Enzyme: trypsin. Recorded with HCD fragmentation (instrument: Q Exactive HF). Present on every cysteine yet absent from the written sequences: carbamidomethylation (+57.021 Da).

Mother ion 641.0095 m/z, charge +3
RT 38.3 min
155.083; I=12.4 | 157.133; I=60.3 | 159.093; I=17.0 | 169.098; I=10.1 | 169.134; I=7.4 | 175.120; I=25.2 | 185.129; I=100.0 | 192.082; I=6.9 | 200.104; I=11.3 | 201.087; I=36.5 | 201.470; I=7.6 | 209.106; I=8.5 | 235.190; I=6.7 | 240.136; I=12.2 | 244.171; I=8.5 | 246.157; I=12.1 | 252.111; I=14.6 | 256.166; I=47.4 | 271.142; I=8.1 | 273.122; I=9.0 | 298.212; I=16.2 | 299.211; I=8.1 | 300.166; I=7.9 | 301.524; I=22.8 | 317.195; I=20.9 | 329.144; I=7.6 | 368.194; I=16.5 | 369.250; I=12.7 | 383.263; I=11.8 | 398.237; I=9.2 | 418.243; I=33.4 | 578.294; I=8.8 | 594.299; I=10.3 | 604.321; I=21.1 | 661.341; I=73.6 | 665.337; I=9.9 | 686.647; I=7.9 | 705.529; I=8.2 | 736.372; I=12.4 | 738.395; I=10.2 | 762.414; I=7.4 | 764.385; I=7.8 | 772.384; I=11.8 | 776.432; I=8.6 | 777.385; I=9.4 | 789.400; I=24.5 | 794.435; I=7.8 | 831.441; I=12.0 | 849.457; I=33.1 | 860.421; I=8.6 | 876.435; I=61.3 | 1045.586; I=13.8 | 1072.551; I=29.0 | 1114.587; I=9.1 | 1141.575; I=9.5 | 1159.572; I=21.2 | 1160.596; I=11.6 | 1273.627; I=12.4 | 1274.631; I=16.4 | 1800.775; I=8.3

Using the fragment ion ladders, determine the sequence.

Precursor (3+) at m/z 641.0095: neutral mass 1920.007 Da.

From the C-terminus, the y series, with water plus one proton (19.018) as its origin:
y1 175.120: +156.102 = R
y2 246.157: +71.037 = A
y3 317.195: +71.038 = A
y4 418.243: +101.048 = T
y5 604.321: +186.078 = W
y6 661.341: +57.020 = G
y7 789.400: +128.059 = Q
y8 876.435: +87.035 = S
y10 1072.551: +196.116 = tentatively P + V, order unknown
y11 1159.572: +87.021 = S
y12 1273.627: +114.055 = N
MH+ exceeds the last y ion by 647.39, corresponding to a stretch of undetermined residues

b series, N-terminal residue first, counted from a proton (1.007):
b2 185.129: +184.122 = tentatively A + L/I, order unknown
b3 256.166: +71.037 = A
b4 369.250: +113.084 = L/I
b 849.457: +480.207 = a stretch of undetermined residues
b 1045.586: +196.129 = tentatively P + V, order unknown

Joining the ladders at b 369.250 and y 1273.627: 279.14 = a stretch of undetermined residues

Result: <gap 184.122>AL<gap 279.14>NS<gap 196.129>SQGWTAAR, incomplete where a mass is shown. Read L as L or I.

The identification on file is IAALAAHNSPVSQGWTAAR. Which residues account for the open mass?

IA accounts for the 184.122 gap (calc. 184.121).
AAH accounts for the 279.14 gap (calc. 279.133).
PV accounts for the 196.129 gap (calc. 196.121).
The peptide's calculated mass is 1919.997 Da.

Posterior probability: 0.99
Ion assignments:
175.120: y1
246.157: y2
317.195: y3
418.243: y4
604.321: y5
661.341: y6
789.400: y7
876.435: y8
1072.551: y10
1159.572: y11
1273.627: y12
185.129: b2
256.166: b3
369.250: b4
849.457: b9
1045.586: b11
300.166: y3-NH3
772.384: y7-NH3
1141.575: y11-H2O
860.421: y17-NH3²⁺
831.441: b9-H2O
1114.587: b12-H2O
157.133: a2
209.106: internal-AH
252.111: internal-HN
273.122: internal-SQG
159.093: imm. W
1274.631: y12 iso1